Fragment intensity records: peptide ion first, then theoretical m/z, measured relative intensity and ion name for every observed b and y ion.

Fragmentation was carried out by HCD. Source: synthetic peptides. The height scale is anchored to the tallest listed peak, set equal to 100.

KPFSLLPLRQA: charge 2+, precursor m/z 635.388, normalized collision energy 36
218.114 2 <y(2)>; 226.155 18 <b(2)>; 292.679 2 <y(5)(2+)>; 373.223 8 <b(3)>; 374.215 5 <y(3)>; 460.255 4 <b(4)>
487.299 3 <y(4)>; 571.340 4 <y(10)(2+)>; 573.340 5 <b(5)>; 584.352 87 <y(5)>; 686.424 7 <b(6)>; 697.436 40 <y(6)>
810.520 26 <y(7)>; 896.560 2 <b(8)>; 897.552 80 <y(8)>; 1044.620 83 <y(9)>; 1141.673 100 <y(10)>

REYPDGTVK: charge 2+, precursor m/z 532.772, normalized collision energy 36
147.113 89 <y(1)>; 246.181 38 <y(2)>; 286.151 8 <b(2)>; 331.151 7 <b(5)(2+)>; 347.229 5 <y(3)>; 359.661 4 <b(6)(2+)>
404.250 25 <y(4)>; 410.185 3 <b(7)(2+)>; 449.214 41 <b(3)>; 546.267 2 <b(4)>; 616.330 7 <y(6)>; 661.294 97 <b(5)>
718.315 51 <b(6)>; 779.393 2 <y(7)>; 819.363 100 <b(7)>; 918.432 27 <b(8)>

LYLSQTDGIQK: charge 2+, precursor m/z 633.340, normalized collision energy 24
147.113 11 <y(1)>; 275.171 8 <y(2)>; 277.155 100 <b(2)>; 388.255 1 <y(3)>; 390.239 20 <b(3)>; 395.209 3 <y(7)(2+)>
438.725 2 <y(8)(2+)>; 445.277 8 <y(4)>; 477.271 7 <b(4)>; 495.267 23 <y(9)(2+)>; 560.304 11 <y(5)>; 576.798 15 <y(10)(2+)>
605.329 6 <b(5)>; 661.352 23 <y(6)>; 706.377 2 <b(6)>; 789.410 16 <y(7)>; 821.404 3 <b(7)>; 876.442 65 <y(8)>
878.425 2 <b(8)>; 989.526 58 <y(9)>; 991.509 3 <b(9)>; 1119.568 3 <b(10)>; 1152.589 4 <y(10)>

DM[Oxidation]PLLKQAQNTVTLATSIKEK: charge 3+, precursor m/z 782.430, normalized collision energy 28
147.113 12 <y(1)>; 263.070 71 <b(2)>; 276.155 7 <y(2)>; 360.122 4 <b(3)>; 404.250 13 <y(3)>; 445.271 4 <y(8)(2+)>
473.206 20 <b(4)>; 495.795 19 <y(9)(2+)>; 517.334 8 <y(4)>; 521.273 7 <b(9)(2+)>; 545.329 8 <y(10)(2+)>; 578.295 22 <b(10)(2+)>
586.291 17 <b(5)>; 595.853 4 <y(11)(2+)>; 604.366 11 <y(5)>; 628.819 42 <b(11)(2+)>; 652.875 5 <y(12)(2+)>; 705.414 39 <y(6)>
728.877 17 <b(13)(2+)>; 752.422 6 <y(14)(2+)>; 776.451 85 <y(7)>; 816.452 10 <y(15)(2+)>; 842.444 4 <b(7)>; 880.499 19 <y(16)(2+)>
889.535 31 <y(8)>; 913.481 8 <b(8)>; 937.041 18 <y(17)(2+)>; 990.583 97 <y(9)>; 1042.110 100 <y(19)(2+)>; 1089.651 26 <y(10)>
1155.583 7 <b(10)>; 1190.699 6 <y(11)>

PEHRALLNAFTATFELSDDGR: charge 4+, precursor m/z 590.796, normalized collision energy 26
175.119 10 <y(1)>; 232.140 15 <y(2)>; 311.175 5 <b(8)(3+)>; 331.659 4 <y(6)(2+)>; 347.167 13 <y(3)>; 462.194 24 <y(4)>
466.259 6 <b(8)(2+)>; 474.921 6 <b(13)(3+)>; 501.778 13 <b(9)(2+)>; 549.226 79 <y(5)>; 575.312 16 <b(10)(2+)>; 591.300 100 <b(5)>
625.836 18 <b(11)(2+)>; 633.664 7 <b(17)(3+)>; 661.354 23 <b(12)(2+)>; 662.310 49 <y(6)>; 666.341 4 <y(18)(3+)>; 711.878 50 <b(13)(2+)>
785.412 8 <b(14)(2+)>; 791.353 17 <y(7)>; 849.934 59 <b(15)(2+)>; 906.476 5 <b(16)(2+)>; 931.511 6 <b(8)>; 938.421 6 <y(8)>
1149.616 4 <b(10)>

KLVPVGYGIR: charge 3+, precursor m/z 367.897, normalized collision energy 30
175.119 29 <y(1)>; 242.186 3 <b(2)>; 254.648 4 <y(4)(2+)>; 288.203 9 <y(2)>; 341.255 54 <b(3)>; 345.224 63 <y(3)>
381.219 1 <y(7)(2+)>; 438.307 48 <b(4)>; 508.288 20 <y(4)>; 537.376 4 <b(5)>; 565.309 100 <y(5)>; 594.397 15 <b(6)>
664.378 5 <y(6)>

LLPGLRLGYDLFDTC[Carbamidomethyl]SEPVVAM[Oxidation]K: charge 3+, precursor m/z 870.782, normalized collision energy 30
147.113 11 <y(1)>; 227.175 35 <b(2)>; 294.148 28 <y(2)>; 330.691 12 <y(6)(2+)>; 365.185 63 <y(3)>; 464.254 38 <y(4)>
518.744 7 <y(9)(2+)>; 563.322 5 <y(5)>; 569.268 6 <y(10)(2+)>; 650.435 4 <b(6)>; 660.375 100 <y(6)>; 789.417 24 <y(7)>
876.450 44 <y(8)>; 1036.480 27 <y(9)>; 1098.631 19 <b(10)>; 1137.528 14 <y(10)>; 1192.585 36 <y(21)(2+)>; 1211.715 15 <b(11)>
1252.555 23 <y(11)>; 1358.783 10 <b(12)>; 1399.623 5 <y(12)>; 1473.810 12 <b(13)>